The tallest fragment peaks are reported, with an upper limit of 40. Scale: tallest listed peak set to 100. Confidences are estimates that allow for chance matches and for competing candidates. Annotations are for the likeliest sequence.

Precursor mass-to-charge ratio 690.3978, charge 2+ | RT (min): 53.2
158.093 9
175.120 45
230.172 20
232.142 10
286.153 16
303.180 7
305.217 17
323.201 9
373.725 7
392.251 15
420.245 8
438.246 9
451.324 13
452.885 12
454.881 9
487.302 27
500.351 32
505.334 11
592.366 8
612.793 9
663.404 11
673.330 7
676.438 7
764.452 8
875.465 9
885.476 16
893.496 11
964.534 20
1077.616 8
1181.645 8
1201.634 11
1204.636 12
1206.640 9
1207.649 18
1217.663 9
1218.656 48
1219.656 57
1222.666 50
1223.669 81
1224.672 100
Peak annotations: 175.120 (y1), 487.302 (y4), 964.534 (b7), 305.217 (intact tag), 286.153 (y2-NH3), 392.251 (b1), 505.334 (b2), 663.404 (b4), 893.496 (b6), 158.093 (y1-NH3), 875.465 (y8), 764.452 (b5), 1077.616 (b8), 592.366 (b3), 303.180 (y2)
Putative peptide: [+304.2071]-SISATEAIQR
Estimated confidence: confident, 99%
Other possibilities: none
PTMs: a TMTpro tag on the N-terminus | Calculated monoisotopic mass: 1378.7741 Da | Mass error: +5.0 ppm | Matched intensity: 28% | Protein: NLR family member X1 (Nlrx1, Q3TL44) | Order taken from the database: none

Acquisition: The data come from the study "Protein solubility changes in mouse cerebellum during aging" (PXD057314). The sample was obtained from Mus musculus. The study examines how protein solubility in mouse cerebellum changes with age, profiling soluble and insoluble (insolubilome) tissue fractions. Samples were pooled in one 18-plex TMT set, and each run is one basic pH reverse phase fraction of that pooled mix. Experimental condition: run type: fraction series; material: cerebellum; fraction: 54. Proteolysis: trypsin. Spectra were recorded on Orbitrap Exploris 480 using HCD fragmentation.